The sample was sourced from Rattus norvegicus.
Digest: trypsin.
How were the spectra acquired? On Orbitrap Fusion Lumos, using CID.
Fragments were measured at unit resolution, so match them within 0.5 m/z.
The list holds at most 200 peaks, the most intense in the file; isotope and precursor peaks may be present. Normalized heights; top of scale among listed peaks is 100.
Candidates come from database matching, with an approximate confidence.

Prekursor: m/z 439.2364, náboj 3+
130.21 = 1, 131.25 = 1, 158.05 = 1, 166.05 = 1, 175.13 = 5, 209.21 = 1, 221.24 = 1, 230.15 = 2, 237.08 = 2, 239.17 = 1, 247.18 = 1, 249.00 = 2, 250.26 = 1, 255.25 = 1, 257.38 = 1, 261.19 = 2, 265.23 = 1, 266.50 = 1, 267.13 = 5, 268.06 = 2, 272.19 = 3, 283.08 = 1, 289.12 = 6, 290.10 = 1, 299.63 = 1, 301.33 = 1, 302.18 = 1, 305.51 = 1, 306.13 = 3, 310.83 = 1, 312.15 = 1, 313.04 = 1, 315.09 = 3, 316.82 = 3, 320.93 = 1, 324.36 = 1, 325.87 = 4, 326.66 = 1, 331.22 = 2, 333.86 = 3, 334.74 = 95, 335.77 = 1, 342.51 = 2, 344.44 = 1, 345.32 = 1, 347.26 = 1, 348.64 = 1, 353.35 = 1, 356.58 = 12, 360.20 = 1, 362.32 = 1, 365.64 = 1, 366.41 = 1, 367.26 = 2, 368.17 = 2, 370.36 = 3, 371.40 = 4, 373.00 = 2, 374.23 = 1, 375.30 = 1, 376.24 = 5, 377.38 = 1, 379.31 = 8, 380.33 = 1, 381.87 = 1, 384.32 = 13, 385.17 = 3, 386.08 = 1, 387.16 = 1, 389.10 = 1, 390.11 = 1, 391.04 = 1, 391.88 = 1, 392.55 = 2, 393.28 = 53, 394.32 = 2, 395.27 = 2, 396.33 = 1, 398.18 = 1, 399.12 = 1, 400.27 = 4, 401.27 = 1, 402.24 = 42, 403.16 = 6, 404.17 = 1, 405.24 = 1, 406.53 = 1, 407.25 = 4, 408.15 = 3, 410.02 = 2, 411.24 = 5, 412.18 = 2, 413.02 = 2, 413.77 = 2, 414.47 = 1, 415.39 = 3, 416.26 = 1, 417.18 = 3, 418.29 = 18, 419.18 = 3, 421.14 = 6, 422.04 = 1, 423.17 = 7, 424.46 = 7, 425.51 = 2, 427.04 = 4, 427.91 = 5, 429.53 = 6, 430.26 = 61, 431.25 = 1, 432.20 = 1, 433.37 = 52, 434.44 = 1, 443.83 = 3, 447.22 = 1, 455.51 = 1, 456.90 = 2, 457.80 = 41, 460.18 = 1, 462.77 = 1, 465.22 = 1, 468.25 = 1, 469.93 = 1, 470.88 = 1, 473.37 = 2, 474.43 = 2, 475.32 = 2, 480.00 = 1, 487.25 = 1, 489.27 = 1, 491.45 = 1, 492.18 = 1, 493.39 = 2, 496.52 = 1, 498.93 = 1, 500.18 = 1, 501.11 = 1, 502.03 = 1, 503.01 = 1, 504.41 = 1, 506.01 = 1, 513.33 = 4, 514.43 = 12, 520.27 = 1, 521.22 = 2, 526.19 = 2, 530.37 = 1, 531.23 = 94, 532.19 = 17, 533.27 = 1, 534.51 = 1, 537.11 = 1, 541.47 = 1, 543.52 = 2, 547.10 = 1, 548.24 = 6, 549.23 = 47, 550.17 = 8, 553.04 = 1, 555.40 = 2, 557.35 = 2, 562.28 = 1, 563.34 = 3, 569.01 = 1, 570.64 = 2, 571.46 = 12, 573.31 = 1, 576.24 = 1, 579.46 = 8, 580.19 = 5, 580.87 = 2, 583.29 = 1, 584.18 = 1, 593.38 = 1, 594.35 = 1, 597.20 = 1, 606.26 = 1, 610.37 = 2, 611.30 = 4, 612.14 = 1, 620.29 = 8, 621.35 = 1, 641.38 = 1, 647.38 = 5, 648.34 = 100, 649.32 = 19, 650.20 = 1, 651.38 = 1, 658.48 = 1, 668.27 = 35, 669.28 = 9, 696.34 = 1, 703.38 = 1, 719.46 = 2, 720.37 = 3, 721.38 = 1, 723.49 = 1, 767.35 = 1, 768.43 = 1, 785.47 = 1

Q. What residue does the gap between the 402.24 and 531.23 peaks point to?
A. The gap amounts to 128.99; the matching residue is glutamate (E) at residue mass 129.04.

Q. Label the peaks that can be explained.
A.
m/z 648.34: b4
m/z 334.74: y5++
m/z 531.23: y4
m/z 393.28: b5++
m/z 433.37: prec-H2O+++
m/z 549.23: b3
m/z 402.24: y3
m/z 457.80: b6++
m/z 668.27: y5
m/z 649.32: b4 isotope
m/z 418.29: b2
m/z 532.19: y4 isotope
m/z 384.32: y6++ or b5-H2O++
m/z 514.43: b7++
m/z 571.46: b8++
m/z 669.28: y5 isotope
m/z 620.29: a4
m/z 550.17: b3 isotope
m/z 403.16: y3 isotope
m/z 289.12: y2
m/z 175.13: y1
m/z 419.18: b2 isotope
m/z 521.22: a3
m/z 331.22: b1

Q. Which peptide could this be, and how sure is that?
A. [TMT6plex]-TSMVHELNR (99%)

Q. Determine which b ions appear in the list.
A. b1, b2, b3, b4, b5, b6, b7 and b8.

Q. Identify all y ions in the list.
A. y1, y2, y3, y4 and y5.